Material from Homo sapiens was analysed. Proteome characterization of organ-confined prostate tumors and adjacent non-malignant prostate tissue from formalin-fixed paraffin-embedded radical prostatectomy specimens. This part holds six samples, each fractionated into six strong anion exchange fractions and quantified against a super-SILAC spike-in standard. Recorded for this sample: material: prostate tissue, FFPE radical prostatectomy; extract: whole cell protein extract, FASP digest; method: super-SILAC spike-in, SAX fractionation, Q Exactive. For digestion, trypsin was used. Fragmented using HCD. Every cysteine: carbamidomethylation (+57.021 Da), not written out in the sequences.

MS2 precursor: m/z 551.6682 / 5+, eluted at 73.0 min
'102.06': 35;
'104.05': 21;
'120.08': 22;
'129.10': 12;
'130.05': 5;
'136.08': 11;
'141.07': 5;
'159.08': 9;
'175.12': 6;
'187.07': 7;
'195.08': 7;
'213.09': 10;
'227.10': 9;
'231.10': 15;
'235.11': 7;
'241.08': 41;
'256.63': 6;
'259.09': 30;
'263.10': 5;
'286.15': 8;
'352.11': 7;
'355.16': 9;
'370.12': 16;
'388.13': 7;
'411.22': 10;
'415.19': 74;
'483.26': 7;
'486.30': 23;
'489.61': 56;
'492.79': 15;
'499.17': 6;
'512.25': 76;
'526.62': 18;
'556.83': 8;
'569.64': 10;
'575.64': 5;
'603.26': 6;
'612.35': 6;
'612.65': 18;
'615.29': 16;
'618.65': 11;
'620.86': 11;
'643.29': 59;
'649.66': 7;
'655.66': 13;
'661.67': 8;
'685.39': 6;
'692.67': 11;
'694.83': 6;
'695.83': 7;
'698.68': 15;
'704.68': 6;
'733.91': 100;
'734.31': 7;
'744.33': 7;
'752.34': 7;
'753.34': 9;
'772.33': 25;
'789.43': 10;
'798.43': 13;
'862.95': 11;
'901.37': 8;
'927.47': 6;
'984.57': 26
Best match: REEPMEEEEEPEQKPCLKPTLR
Estimated probability: 99%
Chemical formula: C115H188N32O42S2
Calculated mass: 2753.3000 Da
Matched intensity: 76%
Source protein: RNA-binding protein 25 (RBM25, P49756)
Protein positions: 597-618
Protein's organism: Homo sapiens
Precursor neutral mass: 2753.305 Da
Matched peaks: 733.91 = y12(2+) | 512.25 = b4 | 415.19 = b3 | 643.29 = b5 | 489.61 = y12(3+) | 241.08 = internal-EE-H2O | 102.06 = imm(E) | 259.09 = internal-EE | 984.57 = y8 | 772.33 = b6 | 486.30 = y4 | 104.05 = imm(M) | 370.12 = internal-EEE-H2O | 615.29 = a5 | 231.10 = internal-EE-CO | 492.79 = y8(2+) | 798.43 = y13(2+) | 620.86 = y10(2+) | 618.65 = y15(3+) | 862.95 = y14(2+) | 789.43 = y13-H2O(2+) | 355.16 = internal-PEQ | 227.10 = internal-EP | 286.15 = b2 | 901.37 = b7 | 661.67 = y16(3+) | 556.83 = y9(2+) | 483.26 = internal-PEQK | 744.33 = a6 | 388.13 = internal-EEE | 685.39 = y11(2+) | 927.47 = y15(2+) | 256.63 = b4(2+) | 175.12 = y1 | 704.68 = y17(3+) | 612.35 = y10-NH3(2+) | 575.64 = y14(3+)